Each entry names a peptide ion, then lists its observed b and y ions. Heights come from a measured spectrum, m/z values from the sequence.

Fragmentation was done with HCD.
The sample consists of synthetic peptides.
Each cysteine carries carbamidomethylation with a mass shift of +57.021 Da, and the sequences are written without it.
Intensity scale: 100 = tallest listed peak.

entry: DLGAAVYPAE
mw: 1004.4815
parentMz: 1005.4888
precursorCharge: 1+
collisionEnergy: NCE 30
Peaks
* 219.098   9.0 y2
* 286.140   23.0 b3
* 316.150   91.0 y3
* 357.177   40.0 b4
* 428.214   100.0 b5
* 479.214   73.0 y4
* 527.282   60.0 b6
* 690.346   13.0 b7
END

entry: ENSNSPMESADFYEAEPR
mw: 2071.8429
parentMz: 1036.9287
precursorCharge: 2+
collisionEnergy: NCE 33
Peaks
* 175.119   5.0 y1
* 244.093   13.0 b2
* 272.172   100.0 y2
* 401.214   10.0 y3
* 445.168   14.0 b4
* 472.251   28.0 y4
* 532.200   13.0 b5
* 601.294   26.0 y5
* 764.357   28.0 y6
* 771.332   19.0 y13^2
* 911.426   44.0 y7
* 1026.453   33.0 y8
* 1097.490   36.0 y9
* 1184.522   70.0 y10
* 1313.564   34.0 y11
* 1444.605   11.0 y12
* 1541.658   76.0 y13
* 1628.690   6.0 y14
END

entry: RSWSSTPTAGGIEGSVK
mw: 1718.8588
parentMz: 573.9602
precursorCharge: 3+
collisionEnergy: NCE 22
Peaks
* 147.113   4.0 y1
* 316.684   1.0 y6^2
* 353.169   2.0 b6^2
* 373.706   3.0 y8^2
* 390.235   5.0 y4
* 401.696   2.0 b7^2
* 409.224   9.0 y9^2
* 430.220   3.0 b3
* 452.220   10.0 b8^2
* 487.738   8.0 b9^2
* 508.275   100.0 y11^2
* 516.249   11.0 b10^2
* 517.252   5.0 b4
* 519.277   12.0 y5
* 544.760   4.0 b11^2
* 558.798   4.0 y12^2
* 601.302   2.0 b12^2
* 604.284   7.0 b5
* 632.361   4.0 y6
* 665.823   2.0 b13^2
* 689.383   21.0 y7
* 705.331   70.0 b6
* 738.870   2.0 y15^2
* 746.404   55.0 y8
* 817.441   20.0 y9
* 903.432   10.0 b8
* 918.489   9.0 y10
* 974.469   3.0 b9
* 1015.542   12.0 y11
* 1088.512   3.0 b11
END

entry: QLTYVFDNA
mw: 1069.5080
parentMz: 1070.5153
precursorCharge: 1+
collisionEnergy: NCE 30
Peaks
* 242.150   100.0 b2
* 343.198   86.2 b3
* 466.193   48.8 y4
* 506.261   65.0 b4
* 605.329   53.8 b5
END

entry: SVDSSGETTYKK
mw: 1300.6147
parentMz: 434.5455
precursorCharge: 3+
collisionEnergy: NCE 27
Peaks
* 147.113   8.0 y1
* 187.108   26.0 b2
* 275.208   5.0 y2
* 302.135   3.0 b3
* 320.687   2.0 y5^2
* 413.719   6.0 y7^2
* 438.271   4.0 y3
* 457.235   25.0 y8^2
* 500.751   27.0 y9^2
* 539.319   6.0 y4
* 558.264   100.0 y10^2
* 607.799   4.0 y11^2
* 640.366   13.0 y5
* 769.409   5.0 y6
* 826.430   22.0 y7
* 913.463   20.0 y8
* 1000.495   3.0 y9
END

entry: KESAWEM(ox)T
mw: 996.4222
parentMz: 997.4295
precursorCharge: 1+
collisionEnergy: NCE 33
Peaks
* 120.066   2.0 y1
* 258.145   25.0 b2
* 267.101   56.0 y2
* 396.144   24.0 y3
* 416.214   47.0 b4
* 582.223   21.0 y4
* 602.293   86.0 b5
* 653.260   4.0 y5
* 731.336   100.0 b6
* 740.292   3.0 y6
* 869.335   3.0 y7
* 878.371   17.0 b7
END

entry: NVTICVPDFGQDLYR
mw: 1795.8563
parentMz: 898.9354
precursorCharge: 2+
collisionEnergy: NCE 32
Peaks
* 175.119   4.0 y1
* 214.119   27.0 b2
* 315.166   14.0 b3
* 338.182   3.0 y2
* 428.250   2.0 b4
* 451.266   10.0 y3
* 555.764   4.0 y9^2
* 566.293   3.0 y4
* 588.281   4.0 b5
* 687.349   2.0 b6
* 751.373   6.0 y6
* 898.442   29.0 y7
* 899.429   13.0 b8
* 1013.469   3.0 y8
* 1110.521   100.0 y9
* 1209.590   18.0 y10
* 1369.620   36.0 y11
* 1482.705   10.0 y12
* 1583.752   7.0 y13
END

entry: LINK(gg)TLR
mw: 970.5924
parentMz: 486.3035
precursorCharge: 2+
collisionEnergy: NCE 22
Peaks
* 175.119   9.0 y1
* 227.175   37.0 b2
* 288.203   6.0 y2
* 341.218   6.0 b3
* 373.219   31.0 y5^2
* 389.251   12.0 y3
* 429.761   18.0 y6^2
* 583.356   5.0 b4
* 631.389   11.0 y4
* 684.404   3.0 b5
* 745.432   100.0 y5
* 797.488   5.0 b6
* 858.516   7.0 y6
END